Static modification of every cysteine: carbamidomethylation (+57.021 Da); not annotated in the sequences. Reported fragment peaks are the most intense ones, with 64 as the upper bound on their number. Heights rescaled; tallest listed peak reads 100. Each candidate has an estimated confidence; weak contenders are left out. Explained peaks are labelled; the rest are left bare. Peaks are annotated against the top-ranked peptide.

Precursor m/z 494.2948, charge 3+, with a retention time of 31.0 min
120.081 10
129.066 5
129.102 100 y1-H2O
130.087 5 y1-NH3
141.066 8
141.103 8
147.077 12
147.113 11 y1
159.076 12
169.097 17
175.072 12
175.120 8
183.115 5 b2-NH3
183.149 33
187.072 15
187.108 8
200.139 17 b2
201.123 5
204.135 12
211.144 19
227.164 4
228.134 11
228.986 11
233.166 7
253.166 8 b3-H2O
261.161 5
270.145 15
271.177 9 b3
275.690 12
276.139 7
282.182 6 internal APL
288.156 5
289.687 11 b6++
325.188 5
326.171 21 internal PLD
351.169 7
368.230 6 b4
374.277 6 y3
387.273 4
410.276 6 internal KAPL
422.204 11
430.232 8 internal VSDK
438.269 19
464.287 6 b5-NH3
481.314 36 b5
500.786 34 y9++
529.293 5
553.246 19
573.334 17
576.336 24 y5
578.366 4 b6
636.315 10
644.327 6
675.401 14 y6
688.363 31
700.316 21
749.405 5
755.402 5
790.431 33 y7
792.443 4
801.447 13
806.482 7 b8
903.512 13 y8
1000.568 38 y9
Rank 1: AKAPLPLDVSDKVK - secure
Modifications: none; Monoisotopic mass: 1479.8661 Da; Precursor mass error: -2.4 ppm; Intensity explained: 49%; Cleavages seen: 10 of 13; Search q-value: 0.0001; Stretches of unproven order: A1-K2, S10-D11, K12-V13

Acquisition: The peptides result from digestion with trypsin. MS2 spectra: HCD, acquired on Orbitrap Exploris 480.